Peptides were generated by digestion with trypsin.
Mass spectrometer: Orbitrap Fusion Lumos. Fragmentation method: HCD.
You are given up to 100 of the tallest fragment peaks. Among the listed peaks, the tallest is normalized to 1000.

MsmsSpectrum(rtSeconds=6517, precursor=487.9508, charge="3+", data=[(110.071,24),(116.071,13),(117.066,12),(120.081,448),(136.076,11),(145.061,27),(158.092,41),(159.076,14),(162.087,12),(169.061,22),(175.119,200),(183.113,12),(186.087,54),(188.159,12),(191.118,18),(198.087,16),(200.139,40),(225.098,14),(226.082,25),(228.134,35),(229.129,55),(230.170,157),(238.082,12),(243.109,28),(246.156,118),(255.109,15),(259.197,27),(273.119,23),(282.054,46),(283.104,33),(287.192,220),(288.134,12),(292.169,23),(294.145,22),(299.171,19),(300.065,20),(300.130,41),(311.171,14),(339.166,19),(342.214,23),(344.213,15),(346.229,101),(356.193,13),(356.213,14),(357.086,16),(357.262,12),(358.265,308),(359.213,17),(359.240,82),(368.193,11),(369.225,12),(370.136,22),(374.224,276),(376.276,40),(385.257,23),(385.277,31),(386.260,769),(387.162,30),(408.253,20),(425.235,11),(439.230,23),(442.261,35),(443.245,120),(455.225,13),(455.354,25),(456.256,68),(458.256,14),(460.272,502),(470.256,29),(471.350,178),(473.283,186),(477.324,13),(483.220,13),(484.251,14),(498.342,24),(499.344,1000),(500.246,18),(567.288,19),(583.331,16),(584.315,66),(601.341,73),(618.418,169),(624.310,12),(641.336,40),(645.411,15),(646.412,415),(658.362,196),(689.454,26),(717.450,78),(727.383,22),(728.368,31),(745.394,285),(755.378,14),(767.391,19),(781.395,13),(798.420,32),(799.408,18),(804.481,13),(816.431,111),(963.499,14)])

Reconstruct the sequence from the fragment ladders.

The 3+ precursor ion, m/z 487.9508, has neutral mass 1460.831 Da.

With water plus a proton (19.018) as the starting point, the y ladder from the C-terminus reads:
y1 175.119: +156.101 = R
y2 246.156: +71.037 = A
y3 359.240: +113.084 = L/I
y4 473.283: +114.043 = N
y5 601.341: +128.058 = Q
y6 658.362: +57.021 = G
y7 745.394: +87.032 = S
y8 816.431: +71.037 = A
y9 963.499: +147.068 = F
From the last y ion to the whole peptide (MH+): 498.34 = a gap that fits L/I + R, after taking off the terminal +229.16 (order open)

b series, read from the N-terminus, beginning at a proton (1.007):
b1 287.192: +286.185 = G with the terminal +229.16
b2 386.260: +99.068 = V
b3 499.344: +113.084 = L/I
b4 646.412: +147.068 = F
b5 717.450: +71.038 = A
b6 804.481: +87.031 = S

The match is [TMT6plex]-GVLFASGQNLAR (calculated mass 1460.830 Da). Caveat: nothing in these steps tells L from I.

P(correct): 99%
Peaks accounted for: 117.066 -> internal SG-CO | 120.081 -> imm. F | 145.061 -> internal SG | 158.092 -> y(1)-NH3+ | 159.076 -> internal AS | 175.119 -> y(1)+ | 186.087 -> internal GQ | 200.139 -> internal NL-CO | 228.134 -> internal NL | 229.129 -> y(2)-NH3+ | 230.170 -> intact tag | 243.109 -> internal QN | 246.156 -> y(2)+ | 255.109 -> internal SGQ-H2O | 259.197 -> a(1)+ | 273.119 -> internal SGQ | 287.192 -> b(1)+ | 299.171 -> internal NLA | 300.130 -> internal GQN | 342.214 -> y(3)-NH3+ | 356.193 -> internal QNL | 358.265 -> a(2)+ | 359.240 -> y(3)+ | 386.260 -> b(2)+ | 387.162 -> internal SGQN | 456.256 -> y(4)-NH3+ | 471.350 -> a(3)+ | 473.283 -> y(4)+ | 499.344 -> b(3)+ | 584.315 -> y(5)-NH3+ | 601.341 -> y(5)+ | 618.418 -> a(4)+ | 641.336 -> y(6)-NH3+ | 646.412 -> b(4)+ | 658.362 -> y(6)+ | 689.454 -> a(5)+ | 717.450 -> b(5)+ | 727.383 -> y(7)-H2O+ | 728.368 -> y(7)-NH3+ | 745.394 -> y(7)+ | 798.420 -> y(8)-H2O+ | 799.408 -> y(8)-NH3+ | 804.481 -> b(6)+ | 816.431 -> y(8)+ | 963.499 -> y(9)+